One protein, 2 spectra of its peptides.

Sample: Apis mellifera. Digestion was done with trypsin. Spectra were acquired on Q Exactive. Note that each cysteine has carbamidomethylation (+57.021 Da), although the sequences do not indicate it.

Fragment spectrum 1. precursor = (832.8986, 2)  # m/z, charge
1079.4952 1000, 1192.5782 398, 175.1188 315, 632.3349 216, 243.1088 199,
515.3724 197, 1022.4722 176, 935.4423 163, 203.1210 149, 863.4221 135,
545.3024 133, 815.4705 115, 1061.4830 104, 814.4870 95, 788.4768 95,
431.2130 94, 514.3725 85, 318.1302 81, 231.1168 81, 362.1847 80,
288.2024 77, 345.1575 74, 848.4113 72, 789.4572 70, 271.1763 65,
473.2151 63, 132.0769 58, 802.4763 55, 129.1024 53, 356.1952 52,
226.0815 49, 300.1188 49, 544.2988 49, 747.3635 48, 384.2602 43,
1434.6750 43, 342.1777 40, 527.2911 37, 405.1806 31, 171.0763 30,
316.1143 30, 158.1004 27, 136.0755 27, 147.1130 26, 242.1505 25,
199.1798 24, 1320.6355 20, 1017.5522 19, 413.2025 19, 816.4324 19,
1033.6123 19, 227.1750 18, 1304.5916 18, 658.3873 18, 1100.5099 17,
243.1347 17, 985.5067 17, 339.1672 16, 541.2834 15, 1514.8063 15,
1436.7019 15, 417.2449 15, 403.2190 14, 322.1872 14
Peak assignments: y1+ 175.12 | y2+ 288.20 | y3+ 417.24 | y4+ 545.30 | y5+ 632.33 | y6+ 747.36 | y7+ 848.41 | y8+ 935.44 | y9+ 1022.47 | y10+ 1079.50 | y11+ 1192.58 | y12+ 1320.64 | y13+ 1434.68 | b2+ 231.12 | b3+ 345.16 | b4+ 473.22 | y2-NH3+ 271.18 | y4-H2O+ 527.29 | y10-H2O+ 1061.48 | a2+ 203.12 | QL internal 242.15 | NQ internal 243.11 | EL internal 243.13 | VNQ internal 342.18 | NQL internal 356.20
Best match: MVNQLGSSTDSQELR
Certainty: firm

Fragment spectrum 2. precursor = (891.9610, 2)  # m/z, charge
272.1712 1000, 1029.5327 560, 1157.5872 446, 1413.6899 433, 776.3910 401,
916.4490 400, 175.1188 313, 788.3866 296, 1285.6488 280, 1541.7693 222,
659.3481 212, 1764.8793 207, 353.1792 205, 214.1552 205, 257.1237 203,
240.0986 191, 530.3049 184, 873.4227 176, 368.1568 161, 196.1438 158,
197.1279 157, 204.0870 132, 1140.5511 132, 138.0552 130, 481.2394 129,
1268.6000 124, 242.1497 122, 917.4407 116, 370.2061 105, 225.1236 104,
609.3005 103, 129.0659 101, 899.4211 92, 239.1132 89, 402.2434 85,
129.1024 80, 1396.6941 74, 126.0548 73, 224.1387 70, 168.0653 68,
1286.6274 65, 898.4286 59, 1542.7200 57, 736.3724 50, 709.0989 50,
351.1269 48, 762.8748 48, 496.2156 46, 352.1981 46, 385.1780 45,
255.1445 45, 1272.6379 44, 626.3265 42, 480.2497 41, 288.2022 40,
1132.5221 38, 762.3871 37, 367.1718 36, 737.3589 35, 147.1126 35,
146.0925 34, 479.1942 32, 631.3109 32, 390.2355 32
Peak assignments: y1+ 175.12 | y2+ 288.20 | y3+ 402.24 | y4+ 530.30 | y5+ 659.35 | y6+ 788.39 | y7+ 916.45 | y8+ 1029.53 | y9+ 1157.59 | y10+ 1285.65 | y11+ 1413.69 | y12+ 1541.77 | b2+ 242.15 | b3+ 370.21 | b5+ 626.33 | y7-H2O+ 898.43 | y7-NH3+ 899.42 | y9-NH3+ 1140.55 | y11-NH3+ 1396.69 | y12-H2O++ 762.39 | y12-NH3++ 762.87 | b2-H2O+ 224.14 | b2-NH3+ 225.12 | b3-H2O+ 352.20 | b3-NH3+ 353.18 | b4-H2O+ 480.25 | b4-NH3+ 481.24 | b5-NH3+ 609.30 | b6-H2O+ 736.37 | b6-NH3+ 737.36 | a2+ 214.16 | QQ internal 257.12
Best match: QIQQQQLQEEQNLR
Certainty: firm

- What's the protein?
  Syntaxin-7 (412816, A0A7M7GXH1).

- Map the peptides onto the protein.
  MVNQLGSSTDSQELR (43-57), QIQQQQLQEEQNLR (163-176).

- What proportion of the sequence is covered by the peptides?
  Sequence coverage is 11% (29 of 271 residues).